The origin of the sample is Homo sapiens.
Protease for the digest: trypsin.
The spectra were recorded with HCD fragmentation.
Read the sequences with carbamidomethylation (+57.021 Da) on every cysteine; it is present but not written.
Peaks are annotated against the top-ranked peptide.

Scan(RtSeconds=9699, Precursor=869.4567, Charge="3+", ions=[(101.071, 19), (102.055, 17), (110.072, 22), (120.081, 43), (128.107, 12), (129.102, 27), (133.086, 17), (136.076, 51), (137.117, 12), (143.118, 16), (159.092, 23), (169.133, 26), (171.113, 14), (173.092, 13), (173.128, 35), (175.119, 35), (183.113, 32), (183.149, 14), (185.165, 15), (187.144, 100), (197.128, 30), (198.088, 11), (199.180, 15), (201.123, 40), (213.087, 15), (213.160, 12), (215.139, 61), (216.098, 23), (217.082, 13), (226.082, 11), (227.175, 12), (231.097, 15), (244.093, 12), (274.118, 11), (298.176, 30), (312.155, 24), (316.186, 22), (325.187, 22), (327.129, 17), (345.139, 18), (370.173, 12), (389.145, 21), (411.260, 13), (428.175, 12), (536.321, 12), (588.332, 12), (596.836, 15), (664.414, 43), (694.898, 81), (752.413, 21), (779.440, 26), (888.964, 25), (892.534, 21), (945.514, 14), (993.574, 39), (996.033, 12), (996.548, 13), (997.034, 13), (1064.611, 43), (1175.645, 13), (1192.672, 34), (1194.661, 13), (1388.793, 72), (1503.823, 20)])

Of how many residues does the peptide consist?
It contains 23 residues.

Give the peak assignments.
[(101.071, "immonium Q"), (102.055, "immonium E"), (136.076, "immonium Y"), (159.092, "immonium W"), (169.133, "int. PV-CO"), (173.092, "int. TA"), (173.128, "a2"), (175.119, "y1"), (183.113, "b2-H2O"), (187.144, "int. TI-CO"), (197.128, "int. PV"), (198.088, "int. NT-H2O"), (201.123, "b2"), (213.087, "int. DP"), (215.139, "int. TI"), (216.098, "int. NT"), (226.082, "int. EN-H2O"), (231.097, "int. TE"), (244.093, "int. EN"), (274.118, "int. SW"), (312.155, "b3-H2O"), (325.187, "int. PVQ"), (327.129, "int. TEN-H2O"), (345.139, "int. TEN"), (389.145, "int. SWD"), (536.321, "y4"), (596.836, "y10²⁺"), (664.414, "y5"), (694.898, "y12²⁺"), (752.413, "y13²⁺"), (779.440, "y6"), (888.964, "y15²⁺"), (892.534, "y7"), (945.514, "y16²⁺"), (993.574, "y8"), (996.033, "y17²⁺"), (1064.611, "y9"), (1175.645, "y10-NH3"), (1192.672, "y10"), (1388.793, "y12"), (1503.823, "y13")]

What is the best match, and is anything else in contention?
VTENTATISWDPVQATIDKYVVR (confidence 0.99)

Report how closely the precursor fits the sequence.
theoretical_mz=869.4535; error=+3.6 ppm.

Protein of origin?
Tenascin-N (TNN, Q9UQP3), residues 542 to 564.

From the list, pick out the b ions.
b2.